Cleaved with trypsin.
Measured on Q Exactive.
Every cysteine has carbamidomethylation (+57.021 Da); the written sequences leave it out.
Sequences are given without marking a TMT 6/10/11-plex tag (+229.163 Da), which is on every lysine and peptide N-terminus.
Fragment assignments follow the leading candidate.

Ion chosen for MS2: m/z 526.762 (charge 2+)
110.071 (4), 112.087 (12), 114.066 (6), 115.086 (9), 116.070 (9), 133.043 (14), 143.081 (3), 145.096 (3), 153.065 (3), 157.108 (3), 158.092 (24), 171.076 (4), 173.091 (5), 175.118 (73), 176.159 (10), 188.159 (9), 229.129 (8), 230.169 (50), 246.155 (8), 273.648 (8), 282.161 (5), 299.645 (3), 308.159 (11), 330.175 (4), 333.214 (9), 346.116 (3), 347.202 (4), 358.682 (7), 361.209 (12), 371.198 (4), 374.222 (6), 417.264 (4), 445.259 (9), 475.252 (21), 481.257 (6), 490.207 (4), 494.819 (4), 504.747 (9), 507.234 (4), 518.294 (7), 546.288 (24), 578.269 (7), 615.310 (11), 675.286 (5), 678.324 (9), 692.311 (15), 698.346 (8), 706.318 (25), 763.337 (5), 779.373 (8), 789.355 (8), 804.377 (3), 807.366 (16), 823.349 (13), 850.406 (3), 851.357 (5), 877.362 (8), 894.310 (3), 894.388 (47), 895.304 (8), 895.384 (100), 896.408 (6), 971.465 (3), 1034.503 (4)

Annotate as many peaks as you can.
112.09 = imm(R-NH3); 133.04 = imm(C(cam)); 157.11 = y1-H2O; 158.09 = y1-NH3; 175.12 = y1; 229.13 = y2-NH3; 230.17 = cleaved tag; 246.16 = y2; 330.18 = y3-NH3; 333.21 = a1; 346.12 = NAC internal; 347.20 = y3; 361.21 = b1; 475.25 = b2; 490.21 = y4-NH3; 507.23 = y4; 518.29 = a3; 546.29 = b3; 578.27 = y5; 675.29 = y6-NH3; 678.32 = a4; 692.31 = y6; 706.32 = b4; 779.37 = a5; 789.36 = b5-H2O; 807.37 = b5

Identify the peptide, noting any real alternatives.
MNACTAR
Reliability: very high, 99%

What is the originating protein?
Pre-mRNA-processing factor 6 (NEMVEDRAFT_v1g130381, A7SSX5), residues 662 to 668.

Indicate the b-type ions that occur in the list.
b1, b2, b3, b4 and b5.